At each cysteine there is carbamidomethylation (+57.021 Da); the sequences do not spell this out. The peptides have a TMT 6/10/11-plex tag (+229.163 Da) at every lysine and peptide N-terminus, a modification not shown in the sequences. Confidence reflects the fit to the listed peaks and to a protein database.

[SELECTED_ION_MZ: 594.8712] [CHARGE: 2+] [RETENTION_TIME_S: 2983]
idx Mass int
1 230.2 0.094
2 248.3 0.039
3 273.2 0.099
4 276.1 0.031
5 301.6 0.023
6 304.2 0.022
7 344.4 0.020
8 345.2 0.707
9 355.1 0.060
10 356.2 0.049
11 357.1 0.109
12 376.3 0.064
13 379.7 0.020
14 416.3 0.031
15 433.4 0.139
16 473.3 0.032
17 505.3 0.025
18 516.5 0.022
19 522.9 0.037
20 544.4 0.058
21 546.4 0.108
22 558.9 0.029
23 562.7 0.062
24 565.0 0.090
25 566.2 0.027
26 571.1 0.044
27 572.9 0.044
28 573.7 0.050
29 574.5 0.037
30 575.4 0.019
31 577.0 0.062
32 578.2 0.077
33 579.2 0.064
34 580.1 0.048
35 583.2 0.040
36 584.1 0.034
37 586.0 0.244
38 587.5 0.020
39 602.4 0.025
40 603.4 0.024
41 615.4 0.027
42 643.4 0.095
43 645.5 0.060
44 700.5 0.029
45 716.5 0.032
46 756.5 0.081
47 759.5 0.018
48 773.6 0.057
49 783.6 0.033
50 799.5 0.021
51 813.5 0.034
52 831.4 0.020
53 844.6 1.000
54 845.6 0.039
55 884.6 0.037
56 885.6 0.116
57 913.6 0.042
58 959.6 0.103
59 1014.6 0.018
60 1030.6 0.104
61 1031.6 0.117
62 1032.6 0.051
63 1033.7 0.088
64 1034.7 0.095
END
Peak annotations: 376.3 -> y1 | 546.4 -> y3 | 716.5 -> y5 | 844.6 -> y6 | 345.2 -> b1 | 473.3 -> b2 | 643.4 -> b4 | 700.5 -> b5 | 813.5 -> b6 | 615.4 -> a4 | 586.0 -> p-18(2+) | 845.6 -> y6 isotope
Candidate: DQLGGLK
Estimated probability: 90%
Not ruled out: DQLGLGK, 5%
Two adjacent residues could be the other way round.
PTMs: only the fixed ones | Elemental formula: C47[13C]8H95N11[15N]2O15 | Calculated mass: 1187.7280 Da | Backbone bonds with an ion: 5 of 6 | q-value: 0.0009 | Residues whose order the peaks leave open: L3-G4

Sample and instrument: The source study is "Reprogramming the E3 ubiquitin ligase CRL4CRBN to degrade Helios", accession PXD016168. The sample was prepared from Homo sapiens. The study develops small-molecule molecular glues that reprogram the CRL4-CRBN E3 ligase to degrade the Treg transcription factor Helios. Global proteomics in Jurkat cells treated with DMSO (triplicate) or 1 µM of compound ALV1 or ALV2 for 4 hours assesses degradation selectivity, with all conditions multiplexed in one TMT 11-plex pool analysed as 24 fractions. Experimental condition: run type: fraction series; strain: Jurkat; material: cells; health: T-cell acute lymphoblastic leukemia cell line; time: 4 hours; tmt channels: vehicle (DMSO) x3, ALV1 1 µM, ALV2 1 µM; fraction: 22. Digestion protease: trypsin. The spectra come from Orbitrap Fusion Lumos, and fragmentation was by CID. Fragments were measured at unit resolution, so match them within 0.5 m/z.